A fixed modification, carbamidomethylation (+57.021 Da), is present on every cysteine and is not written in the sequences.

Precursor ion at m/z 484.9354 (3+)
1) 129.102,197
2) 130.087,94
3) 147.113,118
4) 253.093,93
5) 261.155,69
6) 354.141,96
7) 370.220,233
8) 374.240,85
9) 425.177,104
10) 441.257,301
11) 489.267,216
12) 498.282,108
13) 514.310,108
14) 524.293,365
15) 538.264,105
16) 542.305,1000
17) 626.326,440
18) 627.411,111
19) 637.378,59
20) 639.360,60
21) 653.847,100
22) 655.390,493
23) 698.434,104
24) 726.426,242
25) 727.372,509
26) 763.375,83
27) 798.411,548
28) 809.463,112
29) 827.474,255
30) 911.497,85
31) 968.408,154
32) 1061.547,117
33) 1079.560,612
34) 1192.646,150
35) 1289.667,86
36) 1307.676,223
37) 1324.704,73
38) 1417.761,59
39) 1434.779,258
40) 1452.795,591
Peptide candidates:
- RNVATIATHDLNK, probability 99%
Chemical formula: C61H105N21O20; Theoretical neutral mass: 1451.7845 Da; Precursor mass error: -0.1 ppm; Bonds covered: 10 of 12; Organism: Trichoplusia ni
What each peak is: 129.102 [y1-H2O]; 130.087 [y1-NH3]; 147.113 [y1]; 253.093 [int(HD)]; 261.155 [y2]; 354.141 [int(THD)]; 370.220 [b3]; 374.240 [y3]; 425.177 [int(ATHD)]; 441.257 [b4]; 489.267 [y4]; 514.310 [a5]; 524.293 [b5-H2O]; 542.305 [b5]; 626.326 [y5]; 637.378 [b6-H2O]; 653.847 [b12 2+]; 655.390 [b6]; 698.434 [a7]; 726.426 [b7]; 727.372 [y6]; 798.411 [y7]; 809.463 [b8-H2O]; 827.474 [b8]; 911.497 [y8]; 1061.547 [b10-H2O]; 1079.560 [b10]; 1192.646 [b11]; 1289.667 [b12-NH3]; 1452.795 [parent]

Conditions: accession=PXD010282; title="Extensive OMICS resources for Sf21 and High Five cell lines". Organisms in this study: Spodoptera frugiperda and Trichoplusia ni. Sample details: strain: High Five; material: cells; extract: tryptic peptides, high pH reversed-phase prefractionated; method: MaxQuant Andromeda peak list, HCD FTMS. The protein sample was treated with trypsin for digestion. Where isotope peaks gave a fragment's charge, it was converted to its singly charged m/z.